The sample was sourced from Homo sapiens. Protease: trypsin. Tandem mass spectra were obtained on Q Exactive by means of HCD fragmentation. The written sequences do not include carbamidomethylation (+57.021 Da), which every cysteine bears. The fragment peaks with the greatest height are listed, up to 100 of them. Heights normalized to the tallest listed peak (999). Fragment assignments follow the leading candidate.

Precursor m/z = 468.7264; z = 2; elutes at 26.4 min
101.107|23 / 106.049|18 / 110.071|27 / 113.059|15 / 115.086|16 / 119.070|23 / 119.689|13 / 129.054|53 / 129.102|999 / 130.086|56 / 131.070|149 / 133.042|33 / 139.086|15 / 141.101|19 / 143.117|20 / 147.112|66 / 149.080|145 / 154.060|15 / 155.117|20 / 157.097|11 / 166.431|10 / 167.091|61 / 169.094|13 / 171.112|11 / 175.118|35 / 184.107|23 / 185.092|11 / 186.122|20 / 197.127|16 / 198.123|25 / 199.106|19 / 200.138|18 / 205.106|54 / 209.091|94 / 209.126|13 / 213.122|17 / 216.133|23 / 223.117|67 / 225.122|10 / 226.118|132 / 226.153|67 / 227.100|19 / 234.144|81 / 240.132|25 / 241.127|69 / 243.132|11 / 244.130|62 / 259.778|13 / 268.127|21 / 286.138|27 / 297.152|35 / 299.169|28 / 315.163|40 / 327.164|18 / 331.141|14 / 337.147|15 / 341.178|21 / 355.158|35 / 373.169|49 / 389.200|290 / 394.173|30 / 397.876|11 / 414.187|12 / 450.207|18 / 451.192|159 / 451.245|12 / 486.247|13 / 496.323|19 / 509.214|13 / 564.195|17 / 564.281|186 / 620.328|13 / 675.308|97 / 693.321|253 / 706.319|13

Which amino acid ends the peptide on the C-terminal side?
Lysine (K).

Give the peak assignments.
101.107,imm(K)
129.102,y1-H2O
130.086,y1-NH3
133.042,imm(C(cam))
147.112,y1
216.133,a2
226.118,b2-H2O
227.100,b2-NH3
234.144,y2
244.130,b2
331.141,internal LGC
355.158,b3-H2O
373.169,b3
394.173,y3
451.192,y4
486.247,b4
564.281,y5
675.308,y6-H2O
693.321,y6

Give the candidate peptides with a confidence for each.
DKELGCSK [0.99]

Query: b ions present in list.
b2, b3 and b4.

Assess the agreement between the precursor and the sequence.
The calculated m/z equals 468.7264; accordingly, the error equals 0.0 ppm.